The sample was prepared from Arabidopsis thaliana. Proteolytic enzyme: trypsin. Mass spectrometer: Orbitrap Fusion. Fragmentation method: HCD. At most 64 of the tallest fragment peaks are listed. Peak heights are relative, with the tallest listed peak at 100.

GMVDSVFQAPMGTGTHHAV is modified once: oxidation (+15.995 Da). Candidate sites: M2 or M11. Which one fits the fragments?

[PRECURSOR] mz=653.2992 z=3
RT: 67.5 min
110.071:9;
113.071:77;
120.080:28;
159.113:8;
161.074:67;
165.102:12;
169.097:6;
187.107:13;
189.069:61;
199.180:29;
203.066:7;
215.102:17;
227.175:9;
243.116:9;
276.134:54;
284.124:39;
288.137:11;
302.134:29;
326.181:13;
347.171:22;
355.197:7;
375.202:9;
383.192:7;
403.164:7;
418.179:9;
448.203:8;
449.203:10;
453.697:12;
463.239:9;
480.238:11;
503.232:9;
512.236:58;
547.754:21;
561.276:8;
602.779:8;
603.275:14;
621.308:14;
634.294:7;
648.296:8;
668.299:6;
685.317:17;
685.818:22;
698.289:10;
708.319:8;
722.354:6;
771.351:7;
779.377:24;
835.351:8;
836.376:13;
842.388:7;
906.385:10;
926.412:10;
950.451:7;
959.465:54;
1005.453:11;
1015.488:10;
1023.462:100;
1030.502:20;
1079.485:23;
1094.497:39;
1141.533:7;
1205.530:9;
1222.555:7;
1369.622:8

It sits on M11: GMVDSVFQAPM[+15.9949]GTGTHHAV. It is M11, and not M2, that fits b2 at 189.069, y10 2+ at 512.236 and y10 at 1023.462.

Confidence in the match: 0.99
Marked peaks: 326.18: y3, 463.24: y4, 621.31: y6, 722.35: y7, 779.38: y8, 926.41: y9, 1023.46: y10, 512.24: y10 2+, 1094.50: y11, 547.75: y11 2+, 1222.56: y12, 1369.62: y13, 685.32: y13 2+, 634.29: y18 3+, 189.07: b2, 288.14: b3, 403.16: b4, 959.47: y10-CH4SO, 1005.45: y10-H2O, 480.24: y10-CH4SO 2+, 503.23: y10-H2O 2+, 1030.50: y11-CH4SO, 1205.53: y12-NH3, 602.78: y12-H2O 2+, 603.28: y12-NH3 2+, 161.07: a2, 159.11: internal-SV-CO, 169.10: internal-AP, 187.11: internal-SV, 203.07: internal-DS, 215.10: internal-VD, 276.13: internal-FQ, 284.12: internal-VDS-H2O, 302.13: internal-VDS, 347.17: internal-FQA, 375.20: internal-VFQ, 449.20: internal-DSVF, 110.07: imm(H), 120.08: imm(F), 685.82: y13 2+ iso1